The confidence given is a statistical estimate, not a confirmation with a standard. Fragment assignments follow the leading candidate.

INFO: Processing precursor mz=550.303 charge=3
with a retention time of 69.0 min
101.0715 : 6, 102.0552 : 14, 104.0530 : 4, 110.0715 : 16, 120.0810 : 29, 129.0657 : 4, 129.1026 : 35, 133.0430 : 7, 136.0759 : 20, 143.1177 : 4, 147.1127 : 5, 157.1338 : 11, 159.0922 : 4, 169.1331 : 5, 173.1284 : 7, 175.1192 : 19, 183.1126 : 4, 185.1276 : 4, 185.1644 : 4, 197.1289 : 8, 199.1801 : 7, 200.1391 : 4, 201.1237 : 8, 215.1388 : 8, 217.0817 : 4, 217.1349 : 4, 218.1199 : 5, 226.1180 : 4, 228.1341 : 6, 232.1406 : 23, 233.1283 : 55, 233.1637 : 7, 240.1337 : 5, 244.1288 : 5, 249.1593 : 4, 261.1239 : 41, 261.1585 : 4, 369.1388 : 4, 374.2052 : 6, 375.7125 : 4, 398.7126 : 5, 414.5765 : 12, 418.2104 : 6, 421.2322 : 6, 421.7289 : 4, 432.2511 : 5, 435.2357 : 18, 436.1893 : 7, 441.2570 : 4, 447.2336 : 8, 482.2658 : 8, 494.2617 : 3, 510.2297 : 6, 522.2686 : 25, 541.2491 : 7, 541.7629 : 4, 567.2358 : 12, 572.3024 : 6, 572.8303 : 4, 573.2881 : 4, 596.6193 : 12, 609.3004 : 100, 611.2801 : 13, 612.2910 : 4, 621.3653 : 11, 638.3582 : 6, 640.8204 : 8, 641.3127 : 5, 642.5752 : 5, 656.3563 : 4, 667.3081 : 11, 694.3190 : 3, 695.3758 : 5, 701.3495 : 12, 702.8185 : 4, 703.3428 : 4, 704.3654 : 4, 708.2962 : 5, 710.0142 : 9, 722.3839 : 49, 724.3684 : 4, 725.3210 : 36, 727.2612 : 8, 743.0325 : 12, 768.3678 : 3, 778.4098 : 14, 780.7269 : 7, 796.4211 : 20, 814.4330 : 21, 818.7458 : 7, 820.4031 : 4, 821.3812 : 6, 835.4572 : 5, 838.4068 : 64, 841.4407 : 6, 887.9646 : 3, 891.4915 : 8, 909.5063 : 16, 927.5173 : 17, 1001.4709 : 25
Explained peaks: y1 175.1192, y3 435.2357, y3++ 218.1199, y4 522.2686, y5 609.3004, y6 722.3839, b6 656.3563, b8 814.4330, b9 927.5173, y3-NH3 418.2104, b6-H2O 638.3582, b7-H2O 695.3758, b8-H2O 796.4211, b8-H2O++ 398.7126, b9-H2O 909.5063, a1 102.0552, a2 215.1388, int. GIG 228.1341, imm Y 136.0759
Candidate: ELDKGIGTIISSPYR 99%
Mods: none
Formula: C73H121N19O24
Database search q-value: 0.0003
Cleavage: one end was not made by the enzyme
Residues whose order the peaks leave open: E1-I6, G7-T8, P13-Y14

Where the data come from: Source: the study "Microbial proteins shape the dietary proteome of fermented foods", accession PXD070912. Sample details: material: tempeh; extract: SDS lysate, S-Trap tryptic peptides. Enzymatic digestion was performed using trypsin. Fragmentation by HCD; spectra measured on Orbitrap Exploris 480.